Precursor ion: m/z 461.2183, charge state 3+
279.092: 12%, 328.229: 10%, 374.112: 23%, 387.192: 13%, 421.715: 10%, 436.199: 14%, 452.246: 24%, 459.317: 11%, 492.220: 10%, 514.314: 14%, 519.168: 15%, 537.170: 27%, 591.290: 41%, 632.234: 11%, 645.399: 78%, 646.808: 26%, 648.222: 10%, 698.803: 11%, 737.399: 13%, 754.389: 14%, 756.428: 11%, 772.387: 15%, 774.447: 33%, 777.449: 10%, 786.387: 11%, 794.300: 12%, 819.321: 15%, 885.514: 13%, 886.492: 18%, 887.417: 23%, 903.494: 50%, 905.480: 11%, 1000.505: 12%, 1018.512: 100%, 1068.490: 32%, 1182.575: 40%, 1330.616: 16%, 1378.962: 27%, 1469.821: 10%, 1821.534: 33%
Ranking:
1. AEYDEEWAKKI - 0.99
Modifications: none
Formula: C63H92N14O21
Calculated monoisotopic mass: 1380.6561 Da
Mass error: -16.7 ppm
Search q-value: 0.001
Species: Homo sapiens
Neutral mass: 1380.633 Da
Stretches of unproven order: A1-E2, A8-I11
Interpreted peaks: 459.317 [y(4)] | 645.399 [y(5)] | 774.447 [y(6)] | 903.494 [y(7)] | 452.246 [y(7)^2] | 1018.512 [y(8)] | 591.290 [y(9)^2] | 756.428 [y(6)-18] | 1000.505 [y(8)-18] | 646.808 [y(10)-18^2] | 279.092 [internal YD] | 328.229 [internal AKK] | 374.112 [internal DEE] | 514.314 [internal WAKK] | 537.170 [internal EYDE]

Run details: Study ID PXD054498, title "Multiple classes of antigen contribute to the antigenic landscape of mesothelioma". Sample: Homo sapiens. The experiment did not involve protease digestion of the sample. Data acquired on Bruker Daltonics timsTOF series.